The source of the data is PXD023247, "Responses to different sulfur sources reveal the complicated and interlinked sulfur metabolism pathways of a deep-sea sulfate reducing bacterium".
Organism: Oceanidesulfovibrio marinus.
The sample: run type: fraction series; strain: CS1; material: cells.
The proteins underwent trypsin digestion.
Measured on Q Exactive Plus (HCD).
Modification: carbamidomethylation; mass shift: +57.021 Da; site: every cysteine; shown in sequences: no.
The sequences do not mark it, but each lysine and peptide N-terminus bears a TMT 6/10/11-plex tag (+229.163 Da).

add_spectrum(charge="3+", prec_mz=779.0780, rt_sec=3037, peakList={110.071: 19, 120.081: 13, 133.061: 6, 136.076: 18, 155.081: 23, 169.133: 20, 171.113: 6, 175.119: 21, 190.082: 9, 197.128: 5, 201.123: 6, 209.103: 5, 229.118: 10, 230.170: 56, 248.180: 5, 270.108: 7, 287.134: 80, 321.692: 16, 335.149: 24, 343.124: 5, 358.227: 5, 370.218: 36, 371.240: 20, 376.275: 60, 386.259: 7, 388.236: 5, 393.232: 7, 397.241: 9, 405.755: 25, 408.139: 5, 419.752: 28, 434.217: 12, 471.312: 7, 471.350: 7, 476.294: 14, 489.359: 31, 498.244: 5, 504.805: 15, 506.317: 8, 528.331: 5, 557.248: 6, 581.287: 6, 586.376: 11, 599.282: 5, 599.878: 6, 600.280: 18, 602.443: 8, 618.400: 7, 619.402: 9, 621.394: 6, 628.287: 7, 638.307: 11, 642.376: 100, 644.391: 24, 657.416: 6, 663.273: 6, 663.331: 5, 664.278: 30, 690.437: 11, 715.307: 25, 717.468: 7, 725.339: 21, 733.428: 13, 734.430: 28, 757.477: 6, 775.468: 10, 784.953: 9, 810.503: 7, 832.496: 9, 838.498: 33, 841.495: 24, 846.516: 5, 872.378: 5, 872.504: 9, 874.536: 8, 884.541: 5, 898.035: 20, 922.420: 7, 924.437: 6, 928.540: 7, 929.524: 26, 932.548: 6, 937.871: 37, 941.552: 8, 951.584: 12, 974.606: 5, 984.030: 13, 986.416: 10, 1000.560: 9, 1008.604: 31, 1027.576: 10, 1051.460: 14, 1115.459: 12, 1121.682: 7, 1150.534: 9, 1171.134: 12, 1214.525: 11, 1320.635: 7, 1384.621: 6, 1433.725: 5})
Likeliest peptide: QLGNPVIGIVENM(+15.99)SGFVCR
Reliability: 99%
Modified residues: oxidation on M13 | Monoisotopic mass: 2334.2027 Da | Share of listed intensity explained: 32% | Source protein: Iron-sulfur cluster carrier protein (DQK91_17290, A0A6P1ZEL3) | Position in protein: 198-216
Assigned peaks: 120.081 imm F, 175.119 y1, 230.170 cleaved tag, 335.149 y2, 358.227 b1, 434.217 y3, 471.312 b2, 528.331 b3, 581.287 y4, 638.307 y5, 642.376 b4, 725.339 y6, 810.503 a6, 838.498 b6, 872.378 y7, 922.420 y8-CH4SO, 924.437 y17-NH3(2+), 951.584 b7, 986.416 y8, 1008.604 b8, 1051.460 y9-CH4SO, 1115.459 y9, 1121.682 b9, 1150.534 y10-CH4SO, 1214.525 y10, 1320.635 y12-CH4SO, 1384.621 y12, 1433.725 y13-CH4SO
Probably co-isolated: GDGFGFNAGSGEYEDLIK [z=3] - 376.275 y1, 489.359 y2, 602.443 y3, 663.331 b5, 717.468 y4, 846.516 y5